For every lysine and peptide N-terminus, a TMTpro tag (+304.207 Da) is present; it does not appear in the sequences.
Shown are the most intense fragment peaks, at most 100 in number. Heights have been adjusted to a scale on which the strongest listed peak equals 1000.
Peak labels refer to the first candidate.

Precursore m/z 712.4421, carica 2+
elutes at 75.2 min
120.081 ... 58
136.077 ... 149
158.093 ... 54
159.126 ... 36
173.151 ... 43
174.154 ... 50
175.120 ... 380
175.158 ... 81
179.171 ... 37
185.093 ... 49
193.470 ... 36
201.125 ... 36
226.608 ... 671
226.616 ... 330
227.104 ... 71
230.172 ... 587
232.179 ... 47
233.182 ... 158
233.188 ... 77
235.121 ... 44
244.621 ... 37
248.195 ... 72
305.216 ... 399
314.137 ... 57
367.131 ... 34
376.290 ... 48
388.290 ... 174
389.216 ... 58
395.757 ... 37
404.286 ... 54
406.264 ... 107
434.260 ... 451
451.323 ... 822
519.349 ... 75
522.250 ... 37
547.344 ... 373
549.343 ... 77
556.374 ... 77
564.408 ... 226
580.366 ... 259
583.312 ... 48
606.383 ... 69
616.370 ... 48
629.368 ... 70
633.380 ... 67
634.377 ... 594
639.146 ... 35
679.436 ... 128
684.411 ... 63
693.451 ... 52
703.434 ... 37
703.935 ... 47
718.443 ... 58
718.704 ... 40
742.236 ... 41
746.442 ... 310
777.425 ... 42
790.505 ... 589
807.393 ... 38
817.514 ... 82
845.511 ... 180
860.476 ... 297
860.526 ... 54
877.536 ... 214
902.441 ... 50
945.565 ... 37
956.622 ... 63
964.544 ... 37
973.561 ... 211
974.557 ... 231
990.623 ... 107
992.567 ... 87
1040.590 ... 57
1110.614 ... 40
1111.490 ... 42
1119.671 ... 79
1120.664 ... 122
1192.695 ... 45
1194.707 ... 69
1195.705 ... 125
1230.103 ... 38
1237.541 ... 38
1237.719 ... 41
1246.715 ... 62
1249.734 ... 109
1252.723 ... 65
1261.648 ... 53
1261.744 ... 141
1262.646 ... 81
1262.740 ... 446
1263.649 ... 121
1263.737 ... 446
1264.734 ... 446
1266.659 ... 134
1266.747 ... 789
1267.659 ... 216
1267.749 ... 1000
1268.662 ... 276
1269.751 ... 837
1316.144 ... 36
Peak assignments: {"451.323": "y1", "564.408": "y2", "693.451": "y3", "790.505": "y4", "395.757": "y4++", "877.536": "y5", "990.623": "y6", "434.260": "b1", "547.344": "b2", "634.377": "b3", "860.476": "b5", "973.561": "b6", "616.370": "b3-H2O", "406.264": "a1", "519.349": "a2", "606.383": "a3", "945.565": "a6", "703.434": "p-H2O++", "703.935": "p-NH3++", "314.137": "internal SPE", "305.216": "whole tag", "974.557": "b6 13C"}
Shortlist:
#1 ELSPELK 99%
Formula: C52[13C]14H112N10[15N]4O19
Error: +8.2 ppm
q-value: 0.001
Neutral mass: 1422.870 Da
Residues whose order the peaks leave open: none

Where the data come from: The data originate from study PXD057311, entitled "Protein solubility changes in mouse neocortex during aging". The origin of the sample is Mus musculus. Experimental condition: run type: fraction series; material: neocortex; fraction: basic pH fraction 64. Protease for the digest: trypsin. These are HCD spectra acquired on Orbitrap Exploris 480.